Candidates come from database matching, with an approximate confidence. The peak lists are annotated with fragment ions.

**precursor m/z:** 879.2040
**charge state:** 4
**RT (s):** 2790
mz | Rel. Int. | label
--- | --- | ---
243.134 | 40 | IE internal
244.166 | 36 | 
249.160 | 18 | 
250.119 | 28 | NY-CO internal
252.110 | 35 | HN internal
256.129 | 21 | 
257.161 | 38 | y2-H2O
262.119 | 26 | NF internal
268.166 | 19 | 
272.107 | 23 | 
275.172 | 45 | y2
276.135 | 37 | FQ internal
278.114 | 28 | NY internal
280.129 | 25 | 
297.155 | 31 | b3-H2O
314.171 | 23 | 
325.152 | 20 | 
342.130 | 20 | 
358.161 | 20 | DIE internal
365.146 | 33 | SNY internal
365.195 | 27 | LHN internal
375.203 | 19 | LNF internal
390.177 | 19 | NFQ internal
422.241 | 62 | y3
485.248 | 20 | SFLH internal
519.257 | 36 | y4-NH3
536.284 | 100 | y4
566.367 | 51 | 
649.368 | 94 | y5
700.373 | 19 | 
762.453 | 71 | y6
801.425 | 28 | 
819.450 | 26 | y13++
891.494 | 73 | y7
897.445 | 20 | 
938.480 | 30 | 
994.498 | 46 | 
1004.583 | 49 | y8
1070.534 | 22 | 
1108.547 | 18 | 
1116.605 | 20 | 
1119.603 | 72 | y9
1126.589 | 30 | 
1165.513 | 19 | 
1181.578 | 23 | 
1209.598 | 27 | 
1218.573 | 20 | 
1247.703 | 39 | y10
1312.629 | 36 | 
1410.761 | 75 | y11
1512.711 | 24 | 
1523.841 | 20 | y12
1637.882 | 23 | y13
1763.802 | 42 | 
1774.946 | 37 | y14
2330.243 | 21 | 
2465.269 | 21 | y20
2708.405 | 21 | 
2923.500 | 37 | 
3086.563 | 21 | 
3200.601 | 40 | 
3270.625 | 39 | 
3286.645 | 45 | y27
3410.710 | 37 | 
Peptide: NLSNYSQNKDDLSFLHNIYKDIEILNFQK - 0.90
PTMs: none
Formula: C158H241N41O50
Share of listed intensity explained: 59%
Backbone bonds with an ion: 15 of 28
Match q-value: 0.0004
Organism: Plasmodium falciparum
Observed mass: 3512.787 Da
Residues the ladder does not order: N1-L2, S3-K9, D10-L15, Q28-K29

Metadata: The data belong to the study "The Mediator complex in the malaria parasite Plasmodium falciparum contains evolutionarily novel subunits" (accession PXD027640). The specimen is from Plasmodium falciparum 3D7. Experimental condition: strain: 3D7; genotype: PfMed31 HA-tagged; treatment: bait: PfMed31-HA. Proteolytic enzyme: trypsin. The experiment used Q Exactive as its mass spectrometer.